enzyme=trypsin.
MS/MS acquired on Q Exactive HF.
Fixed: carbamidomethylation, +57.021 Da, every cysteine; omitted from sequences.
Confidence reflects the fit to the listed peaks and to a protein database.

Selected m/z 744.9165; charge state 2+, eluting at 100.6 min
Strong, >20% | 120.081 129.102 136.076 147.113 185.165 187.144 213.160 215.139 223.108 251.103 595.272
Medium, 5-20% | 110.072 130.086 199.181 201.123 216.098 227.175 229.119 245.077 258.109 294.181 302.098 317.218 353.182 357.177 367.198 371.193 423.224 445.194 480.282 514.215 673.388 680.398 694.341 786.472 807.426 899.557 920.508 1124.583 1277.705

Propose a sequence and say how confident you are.
LVVEQLLVGDEFK
Assignment confidence: 99%

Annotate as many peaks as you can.
immonium F at 120.08, y1-H2O at 129.10, y1-NH3 at 130.09, y1 at 147.11, a2 at 185.17, b2 at 213.16, y2 at 294.18, int GDE at 302.10, int EQL-H2O at 353.18, int VEQ at 357.18, int EQL at 371.19, y3 at 423.22, y5 at 595.27, y6 at 694.34, y7 at 807.43, y8 at 920.51

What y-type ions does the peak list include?
y1, y2, y3, y5, y6, y7 and y8.